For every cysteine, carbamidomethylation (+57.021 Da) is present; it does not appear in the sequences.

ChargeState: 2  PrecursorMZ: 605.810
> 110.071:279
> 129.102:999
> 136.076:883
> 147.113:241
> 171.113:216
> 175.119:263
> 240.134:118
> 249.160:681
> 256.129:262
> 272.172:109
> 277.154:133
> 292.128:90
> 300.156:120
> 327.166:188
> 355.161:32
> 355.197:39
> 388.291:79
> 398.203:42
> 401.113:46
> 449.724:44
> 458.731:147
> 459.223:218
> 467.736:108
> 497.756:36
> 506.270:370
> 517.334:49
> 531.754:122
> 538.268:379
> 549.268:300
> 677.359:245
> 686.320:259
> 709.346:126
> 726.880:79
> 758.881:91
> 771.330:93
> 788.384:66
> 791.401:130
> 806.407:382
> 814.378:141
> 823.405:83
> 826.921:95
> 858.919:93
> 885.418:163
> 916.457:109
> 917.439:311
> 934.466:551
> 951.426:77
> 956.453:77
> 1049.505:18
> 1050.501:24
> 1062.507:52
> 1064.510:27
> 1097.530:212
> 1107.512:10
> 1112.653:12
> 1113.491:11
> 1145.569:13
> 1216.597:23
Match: LYQECEKLK
Estimated confidence: 0.99
Molecular formula: C53H87N13O17S | Calculated monoisotopic mass: 1209.6064 Da | Share of listed intensity explained: 57% | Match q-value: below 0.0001 | Measured neutral mass: 1209.605 Da | Order not shown by the fragments: none
Peak labels: 129.102 y1-H2O, 136.076 Y immonium, 249.160 a2, 934.466 y7, 806.407 y6, 917.439 y7-NH3, 549.268 y8++, 677.359 y5, 147.113 y1, 459.223 y7-NH3++, 1097.530 y8, 458.731 y7-H2O++, 277.154 b2, 916.457 y7-H2O, 467.736 y7++, 292.128 YQ internal, 388.291 y3, 951.426 b7, 517.334 y4, 1064.510 b8

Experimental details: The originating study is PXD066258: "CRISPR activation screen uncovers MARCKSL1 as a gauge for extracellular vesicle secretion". The sample originates from Homo sapiens. TurboID streptavidin pull-down gel bands; reduction, alkylation, in-gel trypsin digestion. Digestion was done with trypsin. Fragmentation | HCD.